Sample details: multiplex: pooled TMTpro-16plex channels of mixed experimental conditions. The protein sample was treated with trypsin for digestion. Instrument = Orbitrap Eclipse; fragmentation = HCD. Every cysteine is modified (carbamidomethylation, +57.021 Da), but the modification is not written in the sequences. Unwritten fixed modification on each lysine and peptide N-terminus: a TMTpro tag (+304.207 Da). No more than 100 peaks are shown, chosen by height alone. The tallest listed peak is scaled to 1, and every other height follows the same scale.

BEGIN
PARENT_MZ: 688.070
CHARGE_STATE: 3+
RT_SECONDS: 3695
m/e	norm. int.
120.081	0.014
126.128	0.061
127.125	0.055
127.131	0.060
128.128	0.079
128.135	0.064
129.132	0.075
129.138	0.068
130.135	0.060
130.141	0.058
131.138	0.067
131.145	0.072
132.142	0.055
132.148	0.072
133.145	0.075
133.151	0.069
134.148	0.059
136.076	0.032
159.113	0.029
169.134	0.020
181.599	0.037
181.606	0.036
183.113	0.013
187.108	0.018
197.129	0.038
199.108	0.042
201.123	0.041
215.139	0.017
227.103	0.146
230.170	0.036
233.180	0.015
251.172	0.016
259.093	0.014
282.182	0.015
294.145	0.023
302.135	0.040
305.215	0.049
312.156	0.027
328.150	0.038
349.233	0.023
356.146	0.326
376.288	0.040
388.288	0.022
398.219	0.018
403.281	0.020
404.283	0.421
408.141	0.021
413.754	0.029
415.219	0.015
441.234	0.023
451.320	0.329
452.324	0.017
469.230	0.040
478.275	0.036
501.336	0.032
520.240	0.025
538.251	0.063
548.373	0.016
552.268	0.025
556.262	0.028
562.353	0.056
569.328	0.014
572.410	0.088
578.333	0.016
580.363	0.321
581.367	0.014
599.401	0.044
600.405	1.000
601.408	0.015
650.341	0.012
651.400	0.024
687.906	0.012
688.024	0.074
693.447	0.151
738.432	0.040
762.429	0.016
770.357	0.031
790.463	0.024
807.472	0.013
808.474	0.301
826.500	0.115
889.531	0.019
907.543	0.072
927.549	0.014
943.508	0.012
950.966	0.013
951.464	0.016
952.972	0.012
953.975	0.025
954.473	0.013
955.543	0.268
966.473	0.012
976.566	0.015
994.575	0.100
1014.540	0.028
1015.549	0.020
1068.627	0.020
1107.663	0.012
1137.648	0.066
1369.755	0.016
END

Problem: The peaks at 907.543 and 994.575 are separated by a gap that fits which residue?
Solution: The distance between the peaks is 87.032, which fits the residue mass of serine (S), 87.032.

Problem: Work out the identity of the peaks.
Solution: 451.320 [y1 +K], 580.363 [y2 +E], 693.447 [y3 +L], 808.474 [y4 +D], 907.543 [y5 +V], 994.575 [y6 +S], 1107.663 [y7 +I], 404.283 [b1 +V], 501.336 [b2 +P], 600.405 [b3 +V], 826.500 [b5 +PE], 955.543 [b6 +E], 1068.627 [b7 +I], 1369.755 [b10 +SVD], 562.353 [y2-H2O], 790.463 [y4-H2O], 889.531 [y5-H2O], 976.566 [y6-H2O], 1137.648 [b8-H2O], 376.288 [a1], 572.410 [a3], 927.549 [a6], 159.113 [int(SV-CO)], 169.134 [int(PV-CO)], 183.113 [int(IS-H2O)], 187.108 [int(SV)], 197.129 [int(PV)], 199.108 [int(PE-CO)], 201.123 [int(IS)], 227.103 [int(PE)], 259.093 [int(EE)], 302.135 [int(SVD)], 356.146 [int(PEE)], 415.219 [int(ISVD)], 469.230 [int(PEEI)], 552.268 [int(PVPEE)], 556.262 [int(PEEIS)], 305.215 [whole tag], 126.128 [reporter], 127.125 [reporter], 127.131 [reporter], 128.128 [reporter], 128.135 [reporter], 129.132 [reporter], 129.138 [reporter], 130.135 [reporter], 130.141 [reporter], 131.138 [reporter], 131.145 [reporter], 132.142 [reporter], 132.148 [reporter], 133.145 [reporter], 133.151 [reporter], 134.148 [reporter], 452.324 [y1 isotope], 581.367 [y2 isotope], 601.408 [b3 isotope]

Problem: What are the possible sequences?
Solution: VPVPEEISVDLEK
Estimated confidence: 99%

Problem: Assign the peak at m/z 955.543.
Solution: At m/z 955.543: b6, corresponding to the first 6 residues (VPVPEE), charge 1+.